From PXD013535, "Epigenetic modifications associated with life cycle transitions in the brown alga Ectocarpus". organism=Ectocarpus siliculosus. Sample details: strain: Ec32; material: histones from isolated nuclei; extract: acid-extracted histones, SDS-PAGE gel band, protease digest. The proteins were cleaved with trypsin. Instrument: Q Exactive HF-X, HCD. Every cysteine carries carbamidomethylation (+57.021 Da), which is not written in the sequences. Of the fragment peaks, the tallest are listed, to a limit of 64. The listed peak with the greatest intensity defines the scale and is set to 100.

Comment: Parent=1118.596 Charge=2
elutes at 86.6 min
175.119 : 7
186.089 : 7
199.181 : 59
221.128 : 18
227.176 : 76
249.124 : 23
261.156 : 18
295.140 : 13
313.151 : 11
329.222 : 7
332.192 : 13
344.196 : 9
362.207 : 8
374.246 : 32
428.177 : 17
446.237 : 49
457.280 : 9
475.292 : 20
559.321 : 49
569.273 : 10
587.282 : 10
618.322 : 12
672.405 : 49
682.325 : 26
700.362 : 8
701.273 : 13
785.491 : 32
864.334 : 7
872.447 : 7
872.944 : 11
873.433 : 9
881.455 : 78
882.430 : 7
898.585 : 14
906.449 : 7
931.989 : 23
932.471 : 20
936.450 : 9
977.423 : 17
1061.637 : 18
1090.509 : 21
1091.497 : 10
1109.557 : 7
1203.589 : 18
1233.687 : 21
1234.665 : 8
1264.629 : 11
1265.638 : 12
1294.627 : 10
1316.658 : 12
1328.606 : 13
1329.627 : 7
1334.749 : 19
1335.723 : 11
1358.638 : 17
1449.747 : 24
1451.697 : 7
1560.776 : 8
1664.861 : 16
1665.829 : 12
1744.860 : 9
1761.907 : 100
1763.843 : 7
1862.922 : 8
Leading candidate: IIFTPSQDTGDYIIIINANK
Certainty: 99%
Elemental formula: C102H162N24O32; Calculated mass: 2235.1787 Da; Bonds covered: 15 of 19; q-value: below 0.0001; From protein: Large ribosomal subunit protein uL13c (rpl13, D1J730); Organism: Ectocarpus siliculosus; Observed mass: 2235.177 Da; Residues whose order the peaks leave open: S6-Q7, G10-D11, N19-K20
Peak annotations:
ion	m/z
y2	261.156
y3	332.192
y4	446.237
y5	559.321
y6	672.405
y7	785.491
y8	898.585
y9	1061.637
y11	1233.687
y12	1334.749
y13	1449.747
y15	1664.861
y16	1761.907
y16++	881.455
y17++	931.989
b2	227.176
b3	374.246
b4	475.292
b13	1451.697
y14-NH3	1560.776
y16-NH3	1744.860
y16-H2O++	872.447
y16-NH3++	872.944
b4-H2O	457.280
a2	199.181
int. NA	186.089
int. FT-CO	221.128
int. FT	249.124
int. PSQ-H2O	295.140
int. PSQ	313.151
int. IFT-H2O	344.196
int. IFT	362.207
int. PSQD	428.177